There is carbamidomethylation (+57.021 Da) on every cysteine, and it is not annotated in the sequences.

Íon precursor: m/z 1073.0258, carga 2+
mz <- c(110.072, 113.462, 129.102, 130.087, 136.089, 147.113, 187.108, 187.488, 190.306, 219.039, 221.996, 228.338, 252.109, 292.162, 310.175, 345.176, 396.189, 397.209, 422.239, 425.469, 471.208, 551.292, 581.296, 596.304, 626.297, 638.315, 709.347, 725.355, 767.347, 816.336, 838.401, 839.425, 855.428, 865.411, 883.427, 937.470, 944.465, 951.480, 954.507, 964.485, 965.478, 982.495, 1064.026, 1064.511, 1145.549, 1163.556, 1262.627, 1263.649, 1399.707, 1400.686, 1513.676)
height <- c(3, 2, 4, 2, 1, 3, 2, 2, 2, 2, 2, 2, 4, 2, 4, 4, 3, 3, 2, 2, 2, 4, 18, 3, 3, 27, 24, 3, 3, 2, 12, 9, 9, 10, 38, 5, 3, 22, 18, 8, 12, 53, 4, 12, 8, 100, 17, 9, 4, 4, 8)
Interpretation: ASVSSSLNHVPDLEAGPSSYK 0.99
Theoretical neutral mass: 2144.0386 Da; Explained intensity: 85%; Cleavages seen: 13 of 20; Protein's organism: Homo sapiens; Neutral mass: 2144.037 Da
Explained peaks: imm(H) 110.07 | y1-H2O 129.10 | y1-NH3 130.09 | y1 147.11 | int(SV) 187.11 | int(NH) 252.11 | y2 310.18 | b4 345.18 | y3 397.21 | y5 581.30 | y6 638.32 | y7 709.35 | y8 838.40 | a9 855.43 | b9-H2O 865.41 | b9 883.43 | y18²⁺ 944.47 | y9 951.48 | a10 954.51 | b10-H2O 964.49 | b10-NH3 965.48 | b10 982.50 | p-H2O²⁺ 1064.03 | p-NH3²⁺ 1064.51 | y11-H2O 1145.55 | y11 1163.56 | y12 1262.63 | y13 1399.71

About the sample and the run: Sample from Homo sapiens. Fragmentation technique: HCD.